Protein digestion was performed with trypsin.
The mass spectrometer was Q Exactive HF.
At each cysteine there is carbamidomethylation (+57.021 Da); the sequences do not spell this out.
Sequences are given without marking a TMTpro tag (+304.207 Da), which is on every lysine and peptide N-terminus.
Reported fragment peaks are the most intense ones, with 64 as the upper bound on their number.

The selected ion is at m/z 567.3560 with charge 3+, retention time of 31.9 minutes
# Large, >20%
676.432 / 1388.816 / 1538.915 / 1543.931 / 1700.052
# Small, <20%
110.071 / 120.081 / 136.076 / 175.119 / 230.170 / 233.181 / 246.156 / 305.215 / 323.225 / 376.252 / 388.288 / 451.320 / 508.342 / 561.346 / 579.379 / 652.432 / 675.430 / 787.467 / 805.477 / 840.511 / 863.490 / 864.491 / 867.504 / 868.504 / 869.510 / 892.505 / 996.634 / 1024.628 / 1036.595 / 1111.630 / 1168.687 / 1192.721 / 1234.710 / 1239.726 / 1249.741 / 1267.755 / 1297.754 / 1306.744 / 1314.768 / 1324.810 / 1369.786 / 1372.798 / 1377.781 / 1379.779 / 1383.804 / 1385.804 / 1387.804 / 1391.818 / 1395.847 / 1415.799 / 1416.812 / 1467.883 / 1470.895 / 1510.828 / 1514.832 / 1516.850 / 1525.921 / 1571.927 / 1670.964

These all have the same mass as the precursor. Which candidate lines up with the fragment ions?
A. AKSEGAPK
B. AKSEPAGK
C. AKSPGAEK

Candidate B: AKSEPAGK. b and y ions matched to peaks: 8 for A, 12 for B and 6 for C.

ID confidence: very strong
Annotation:
1700.052 → p
676.432 → y4
1024.628 → b4
508.342 → y2
305.215 → intact tag
996.634 → a4
892.505 → y6
451.320 → y1
1192.721 → b6
376.252 → b1
1324.810 → y7
579.379 → y3
787.467 → y5-H2O
805.477 → y5
561.346 → b5++
1249.741 → b7